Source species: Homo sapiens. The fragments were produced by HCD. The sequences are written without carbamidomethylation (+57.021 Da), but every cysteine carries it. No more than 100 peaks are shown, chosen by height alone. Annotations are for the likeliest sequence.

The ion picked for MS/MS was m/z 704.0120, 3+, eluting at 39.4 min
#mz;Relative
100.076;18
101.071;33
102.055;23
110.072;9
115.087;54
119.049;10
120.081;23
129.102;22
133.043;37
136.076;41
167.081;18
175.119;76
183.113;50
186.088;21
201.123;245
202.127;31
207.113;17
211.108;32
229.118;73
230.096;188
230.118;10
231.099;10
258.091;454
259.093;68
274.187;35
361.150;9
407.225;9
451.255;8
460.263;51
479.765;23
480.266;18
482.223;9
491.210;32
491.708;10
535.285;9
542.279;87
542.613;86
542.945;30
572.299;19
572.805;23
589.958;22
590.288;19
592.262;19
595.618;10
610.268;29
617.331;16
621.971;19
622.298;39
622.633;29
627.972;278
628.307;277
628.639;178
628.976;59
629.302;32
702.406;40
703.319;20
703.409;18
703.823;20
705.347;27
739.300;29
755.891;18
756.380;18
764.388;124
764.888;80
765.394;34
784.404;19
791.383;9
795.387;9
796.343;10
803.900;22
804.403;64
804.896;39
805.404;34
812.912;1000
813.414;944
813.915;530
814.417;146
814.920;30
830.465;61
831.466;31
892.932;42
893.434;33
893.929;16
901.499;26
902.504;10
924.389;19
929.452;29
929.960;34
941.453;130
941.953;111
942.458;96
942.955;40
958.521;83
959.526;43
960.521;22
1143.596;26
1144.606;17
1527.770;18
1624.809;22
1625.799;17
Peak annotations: 702.406 y5+, 830.465 y6+, 901.499 y7+, 451.255 y7++, 958.521 y8+, 479.765 y8++, 1143.596 y10+, 572.299 y10++, 1527.770 y14+, 764.388 y14++, 1624.809 y15+, 812.912 y15++, 892.932 y16++, 595.618 y16+++, 941.453 y17++, 627.972 y17+++, 229.118 b2+, 407.225 y6-NH3++, 535.285 y9-NH3++, 803.900 y15-H2O++, 804.403 y15-NH3++, 211.108 b2-H2O+, 102.055 a1+, 201.123 a2+, 186.088 int GQ, 230.096 int PC-CO, 231.099 int TE, 258.091 int PC, 482.223 int PPGTE, 610.268 int PCPPGT, 101.071 imm Q, 133.043 imm C(cam), 202.127 a2+ M+1, 259.093 int PC M+1, 480.266 y8++ M+1, 572.805 y10++ M+1, 628.307 y17+++ M+1, 628.639 y17+++ M+2, 628.976 y17+++ M+3, 703.409 y5+ M+1, 764.888 y14++ M+1, 765.394 y14++ M+2, 813.414 y15++ M+1, 813.915 y15++ M+2, 814.417 y15++ M+3, 831.466 y6+ M+1, 893.434 y16++ M+1, 893.929 y16++ M+2, 902.504 y7+ M+1, 941.953 y17++ M+1, 942.458 y17++ M+2, 942.955 y17++ M+3, 959.526 y8+ M+1, 960.521 y8+ M+2, 1144.606 y10+ M+1, 1625.799 y15+ M+1
First choice: EVPCPPGTEGQGAQKWVRN
Match confidence: firm
Modified residues: only the fixed ones
Calculated monoisotopic mass: 2109.0062 Da
Organism: Homo sapiens
Order taken from the database: E1-V2, P6-E9, G10-Q11, K15-N19